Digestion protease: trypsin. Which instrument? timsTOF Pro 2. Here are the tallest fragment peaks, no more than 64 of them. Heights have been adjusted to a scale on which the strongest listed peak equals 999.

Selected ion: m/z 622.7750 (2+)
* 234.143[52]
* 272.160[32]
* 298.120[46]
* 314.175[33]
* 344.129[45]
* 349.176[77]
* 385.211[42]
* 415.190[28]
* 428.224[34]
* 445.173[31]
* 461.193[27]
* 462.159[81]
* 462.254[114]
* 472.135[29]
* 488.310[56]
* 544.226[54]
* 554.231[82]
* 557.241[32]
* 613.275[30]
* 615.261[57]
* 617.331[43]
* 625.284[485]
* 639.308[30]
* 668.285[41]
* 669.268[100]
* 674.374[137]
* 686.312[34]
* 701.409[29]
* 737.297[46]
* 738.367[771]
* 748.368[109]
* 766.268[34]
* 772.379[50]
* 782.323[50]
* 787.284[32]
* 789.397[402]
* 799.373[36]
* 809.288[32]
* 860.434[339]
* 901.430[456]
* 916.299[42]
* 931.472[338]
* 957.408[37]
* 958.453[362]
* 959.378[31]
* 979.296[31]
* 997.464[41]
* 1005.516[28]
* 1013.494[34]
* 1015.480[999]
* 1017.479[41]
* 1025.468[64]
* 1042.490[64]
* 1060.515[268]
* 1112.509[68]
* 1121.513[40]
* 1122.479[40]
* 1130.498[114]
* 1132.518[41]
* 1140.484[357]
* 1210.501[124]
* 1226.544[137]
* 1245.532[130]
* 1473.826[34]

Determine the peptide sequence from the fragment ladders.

The 2+ precursor at m/z 622.7750 corresponds to a neutral mass of 1243.535 Da.

y series, C-terminal residue first, counted from water plus a proton (19.018):
y2 234.143: +215.125 = a gap that fits K + S (order open)
y4 462.254: +228.111 = a gap that fits D + L/I, or E + V, or M + P (order open)
y5 625.284: +163.030 = M(+31.99)
y6 738.367: +113.083 = L/I
y7 901.430: +163.063 = Y
y8 958.453: +57.023 = G
y9 1015.480: +57.027 = G
y10 1130.498: +115.018 = D
Difference between MH+ and the last y ion: 114.04 = N

Result: NDGGYLM[Dioxidation][gap 228.111][gap 215.125], incomplete where a mass is shown. I and L are not distinguished.

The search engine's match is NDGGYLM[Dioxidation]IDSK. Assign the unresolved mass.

- ID: calculated 228.111, observed 228.111
- SK: calculated 215.127, observed 215.125
Whole peptide: calculated 1243.539 Da, measured 1243.535.

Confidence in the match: 90%
Fragment ions:
m/z 234.143: y2
m/z 462.254: y4
m/z 557.241: y10-NH3 2+
m/z 625.284: y5
m/z 738.367: y6
m/z 766.268: b7-NH3
m/z 901.430: y7
m/z 958.453: y8
m/z 997.464: y9-H2O
m/z 1015.480: y9
m/z 1130.498: y10